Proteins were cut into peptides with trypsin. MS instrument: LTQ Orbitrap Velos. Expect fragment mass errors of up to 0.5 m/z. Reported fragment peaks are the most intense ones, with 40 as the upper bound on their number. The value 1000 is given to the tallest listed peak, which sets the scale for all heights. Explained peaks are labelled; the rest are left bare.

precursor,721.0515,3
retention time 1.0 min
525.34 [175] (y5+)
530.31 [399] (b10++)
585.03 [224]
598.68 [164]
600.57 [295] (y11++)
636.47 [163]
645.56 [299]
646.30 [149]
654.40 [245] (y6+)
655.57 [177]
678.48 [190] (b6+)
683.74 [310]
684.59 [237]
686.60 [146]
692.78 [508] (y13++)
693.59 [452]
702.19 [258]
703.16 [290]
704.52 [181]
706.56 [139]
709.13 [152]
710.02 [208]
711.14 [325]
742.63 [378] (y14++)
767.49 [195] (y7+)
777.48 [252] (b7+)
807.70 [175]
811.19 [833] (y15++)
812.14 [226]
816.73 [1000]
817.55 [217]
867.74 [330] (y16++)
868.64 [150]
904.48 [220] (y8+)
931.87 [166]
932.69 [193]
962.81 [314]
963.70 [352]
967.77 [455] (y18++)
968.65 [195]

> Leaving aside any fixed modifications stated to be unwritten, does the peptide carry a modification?
None to report.

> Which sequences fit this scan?
NLAELHVGQPVVHLEHGVGR (90%)

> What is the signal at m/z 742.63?
mz=742.63; ion=y14++; description=the last 14 residues (VGQPVVHLEHGVGR), charge 2+

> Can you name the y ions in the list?
y5, y6, y7, y8, y11, y13, y14, y15, y16 and y18.

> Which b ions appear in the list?
b6, b7 and b10.